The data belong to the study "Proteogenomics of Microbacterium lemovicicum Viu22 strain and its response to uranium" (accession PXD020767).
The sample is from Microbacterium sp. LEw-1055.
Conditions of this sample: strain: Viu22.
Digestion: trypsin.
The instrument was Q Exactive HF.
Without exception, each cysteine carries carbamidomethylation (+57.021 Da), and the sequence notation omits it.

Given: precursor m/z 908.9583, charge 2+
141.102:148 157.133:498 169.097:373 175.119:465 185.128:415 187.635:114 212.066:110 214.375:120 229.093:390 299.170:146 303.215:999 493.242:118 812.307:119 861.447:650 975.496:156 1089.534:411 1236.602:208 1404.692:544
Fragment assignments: y1 (175.119), y2 (303.215), y7 (861.447), y8 (975.496), y9 (1089.534), y10 (1236.602), y12 (1404.692), b2 (185.128), b3 (299.170), b5-17 (493.242), a2 (157.133), int(PA-28) (141.102), int(PA) (169.097), int(NN) (229.093)
Plausible peptides:
1. ALNNPAFNNPAFQDKR (prob. 0.99)
Mods: none; Molecular formula: C80H121N25O24; Calculated mass: 1815.9016 Da; Mass error: +0.2 ppm; Share of listed intensity explained: 92%; Bonds covered: 9 of 15; Precursor neutral mass: 1815.902 Da; Order taken from the database: A1-L2, P5-A6, P10-D14